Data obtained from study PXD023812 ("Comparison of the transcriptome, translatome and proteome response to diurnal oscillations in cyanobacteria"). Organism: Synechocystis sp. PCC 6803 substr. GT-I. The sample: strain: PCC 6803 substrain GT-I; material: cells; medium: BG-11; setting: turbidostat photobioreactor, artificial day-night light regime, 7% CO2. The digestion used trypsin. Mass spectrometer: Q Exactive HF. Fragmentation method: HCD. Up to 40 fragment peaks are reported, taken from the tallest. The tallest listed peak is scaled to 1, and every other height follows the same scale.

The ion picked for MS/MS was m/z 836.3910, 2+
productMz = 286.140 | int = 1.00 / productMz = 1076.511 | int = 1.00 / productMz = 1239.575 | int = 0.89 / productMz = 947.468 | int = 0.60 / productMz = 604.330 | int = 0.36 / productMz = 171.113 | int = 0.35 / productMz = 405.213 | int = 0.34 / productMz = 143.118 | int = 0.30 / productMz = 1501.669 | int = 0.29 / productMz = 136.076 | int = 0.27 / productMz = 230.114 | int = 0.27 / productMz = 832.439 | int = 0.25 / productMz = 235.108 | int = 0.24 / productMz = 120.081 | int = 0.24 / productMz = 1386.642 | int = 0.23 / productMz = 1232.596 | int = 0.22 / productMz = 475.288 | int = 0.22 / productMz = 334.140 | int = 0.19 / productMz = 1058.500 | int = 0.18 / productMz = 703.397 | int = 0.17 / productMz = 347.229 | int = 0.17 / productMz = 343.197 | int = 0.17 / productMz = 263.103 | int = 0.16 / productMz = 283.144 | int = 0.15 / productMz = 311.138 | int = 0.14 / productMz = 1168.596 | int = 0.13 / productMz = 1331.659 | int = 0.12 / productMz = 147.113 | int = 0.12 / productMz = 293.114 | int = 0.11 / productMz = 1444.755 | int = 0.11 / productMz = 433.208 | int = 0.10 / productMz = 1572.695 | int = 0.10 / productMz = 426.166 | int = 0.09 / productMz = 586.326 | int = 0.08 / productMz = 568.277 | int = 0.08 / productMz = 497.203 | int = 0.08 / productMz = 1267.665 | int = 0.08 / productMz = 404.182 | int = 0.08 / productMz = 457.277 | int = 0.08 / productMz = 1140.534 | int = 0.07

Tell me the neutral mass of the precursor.
Take the m/z, subtract 1.00728, multiply what remains by 2, and you get 1670.767 Da.

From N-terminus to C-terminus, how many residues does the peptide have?
14 residues long.

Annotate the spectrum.
120.08 -> Imm-F, 136.08 -> Imm-Y, 143.12 -> a2, 147.11 -> y1, 171.11 -> b2, 230.11 -> internal QT, 235.11 -> internal DF-28, 263.10 -> internal DF, 283.14 -> internal FY-28, 286.14 -> b3, 293.11 -> internal YE, 311.14 -> internal FY, 334.14 -> internal ADF, 347.23 -> y3, 405.21 -> a4, 426.17 -> internal DFY, 433.21 -> b4, 457.28 -> y4-18, 475.29 -> y4, 497.20 -> internal ADFY, 604.33 -> y5, 703.40 -> y6, 832.44 -> y7, 947.47 -> y8, 1058.50 -> y9-18, 1076.51 -> y9, 1239.58 -> y10, 1386.64 -> y11, 1501.67 -> y12, 1572.70 -> y13

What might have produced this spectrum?
VADFYEDEVEQTVK (very strong)

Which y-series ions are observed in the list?
y1, y3, y4, y5, y6, y7, y8, y9, y10, y11, y12 and y13.

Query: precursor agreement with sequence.
The calculated m/z is 836.3910, so the error is -0.1 ppm.

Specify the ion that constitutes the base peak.
You are looking at b3 at m/z 286.140, which corresponds to the first 3 residues (VAD), charge 1+.